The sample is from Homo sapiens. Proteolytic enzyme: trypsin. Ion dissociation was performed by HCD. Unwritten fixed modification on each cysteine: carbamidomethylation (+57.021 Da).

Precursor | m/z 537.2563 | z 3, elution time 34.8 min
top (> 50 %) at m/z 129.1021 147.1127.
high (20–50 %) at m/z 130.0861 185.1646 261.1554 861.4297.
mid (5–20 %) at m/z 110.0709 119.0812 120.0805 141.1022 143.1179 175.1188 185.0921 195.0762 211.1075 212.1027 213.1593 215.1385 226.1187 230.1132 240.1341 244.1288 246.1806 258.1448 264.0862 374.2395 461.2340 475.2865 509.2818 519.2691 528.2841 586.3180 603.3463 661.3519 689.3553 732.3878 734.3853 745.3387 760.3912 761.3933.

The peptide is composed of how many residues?
Length: 13 residues.

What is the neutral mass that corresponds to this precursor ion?
1608.747 Da, the result of (m/z minus 1.00728) times 3.

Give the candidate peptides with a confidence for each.
TQEKEEMMQTLNK
Confidence: 0.99
Competing matches: none

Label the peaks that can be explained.
129.10 -> y1-H2O, 130.09 -> y1-NH3, 147.11 -> y1, 212.10 -> b2-H2O, 215.14 -> TL internal, 230.11 -> b2, 240.13 -> EK-H2O internal, 244.13 -> b4^2, 258.14 -> EK internal, 261.16 -> y2, 374.24 -> y3, 475.29 -> y4, 586.32 -> y5-NH3, 603.35 -> y5, 734.39 -> y6, 745.34 -> b6

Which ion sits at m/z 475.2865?
m/z: 475.2865 | Ion: y4 | Description: the last 4 residues (TLNK), charge 1+

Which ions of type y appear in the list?
y1, y2, y3, y4, y5 and y6.

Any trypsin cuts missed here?
The count is 1, after K4.

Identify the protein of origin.
Disheveled-associated activator of morphogenesis 1 (DAAM1, Q9Y4D1), residues 477 to 489.